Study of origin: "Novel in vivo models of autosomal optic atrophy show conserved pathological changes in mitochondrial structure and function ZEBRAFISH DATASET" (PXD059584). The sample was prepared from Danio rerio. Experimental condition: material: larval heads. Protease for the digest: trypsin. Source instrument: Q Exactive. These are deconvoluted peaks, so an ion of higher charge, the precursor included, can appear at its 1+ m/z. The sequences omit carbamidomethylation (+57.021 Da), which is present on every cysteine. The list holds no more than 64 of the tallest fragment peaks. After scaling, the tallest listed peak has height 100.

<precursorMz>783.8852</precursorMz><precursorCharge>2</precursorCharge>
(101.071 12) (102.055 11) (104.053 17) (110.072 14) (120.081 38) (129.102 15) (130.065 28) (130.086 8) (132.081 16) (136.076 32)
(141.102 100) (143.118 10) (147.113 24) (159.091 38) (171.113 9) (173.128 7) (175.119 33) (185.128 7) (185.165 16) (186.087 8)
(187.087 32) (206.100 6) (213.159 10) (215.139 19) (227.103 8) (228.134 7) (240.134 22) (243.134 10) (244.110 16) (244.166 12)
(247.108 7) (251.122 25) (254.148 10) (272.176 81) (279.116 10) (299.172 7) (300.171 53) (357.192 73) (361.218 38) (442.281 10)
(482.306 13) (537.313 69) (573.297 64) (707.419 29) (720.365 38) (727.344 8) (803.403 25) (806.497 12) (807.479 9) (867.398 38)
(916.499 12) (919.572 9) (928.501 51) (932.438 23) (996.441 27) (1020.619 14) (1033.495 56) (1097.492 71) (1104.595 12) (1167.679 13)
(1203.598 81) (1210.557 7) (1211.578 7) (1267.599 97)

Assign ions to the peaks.
y1	175.119
y3	361.218
y5	573.297
y6	720.365
y7	867.398
y8	996.441
y9	1097.492
y11	1267.599
y12^2	727.344
b2	300.171
b3	357.192
y7-CH4SO	803.403
y9-CH4SO	1033.495
y11-CH4SO	1203.598
a2	272.176
int. GL-CO	143.118
int. GL	171.113
int. LT	215.139
imm(E)	102.055
imm(M)	104.053
imm(F)	120.081
imm(W)	159.091

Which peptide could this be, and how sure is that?
LWGLTEM[Oxidation]FPDSVR
Chance of being right: 99%
Other candidates: -

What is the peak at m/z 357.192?
The annotation at m/z 357.192 is b3, which stands for the first 3 residues (LWG), charge 1+.

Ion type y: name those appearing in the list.
y1, y3, y5, y6, y7, y8, y9, y11 and y12.

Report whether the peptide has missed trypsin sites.
None were missed.